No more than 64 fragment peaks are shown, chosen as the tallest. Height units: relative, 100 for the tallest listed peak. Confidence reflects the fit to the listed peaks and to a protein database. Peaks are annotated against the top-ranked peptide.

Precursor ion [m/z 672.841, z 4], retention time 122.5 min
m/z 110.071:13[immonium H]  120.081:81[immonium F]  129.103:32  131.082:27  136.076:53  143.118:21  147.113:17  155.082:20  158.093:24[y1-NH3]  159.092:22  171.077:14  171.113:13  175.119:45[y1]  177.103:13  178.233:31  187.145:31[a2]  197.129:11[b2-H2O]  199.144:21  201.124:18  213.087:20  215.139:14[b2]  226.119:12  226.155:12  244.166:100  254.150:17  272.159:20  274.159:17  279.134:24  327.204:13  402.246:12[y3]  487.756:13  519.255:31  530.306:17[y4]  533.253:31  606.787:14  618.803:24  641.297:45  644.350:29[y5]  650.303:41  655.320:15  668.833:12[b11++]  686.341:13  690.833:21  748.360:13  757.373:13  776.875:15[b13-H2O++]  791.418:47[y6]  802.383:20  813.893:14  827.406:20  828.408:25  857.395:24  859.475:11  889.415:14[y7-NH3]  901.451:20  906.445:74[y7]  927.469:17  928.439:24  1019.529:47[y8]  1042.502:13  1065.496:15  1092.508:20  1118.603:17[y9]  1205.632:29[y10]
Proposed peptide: TILDDLRAEDH(cam)FSVIDFNQNIR - very weak or (cam)-TILDDLRAEDHFSVIDFNQNIR - very weak or TILDDLRAED(cam)HFSVIDFNQNIR - very weak
Localization is not certain.

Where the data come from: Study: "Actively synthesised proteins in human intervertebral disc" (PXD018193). The sample originates from Homo sapiens. Sample conditions: material: nucleus pulposus; treatment: ex vivo explant culture with heavy arginine and lysine in hypoxia (1% oxygen); time: 7 days; medium: arginine- and lysine-free alpha-MEM with 10% dialysed FBS, Arg6 and Lys4. Peptides were generated by digestion with trypsin. Run on Orbitrap Fusion Lumos, fragmented with HCD.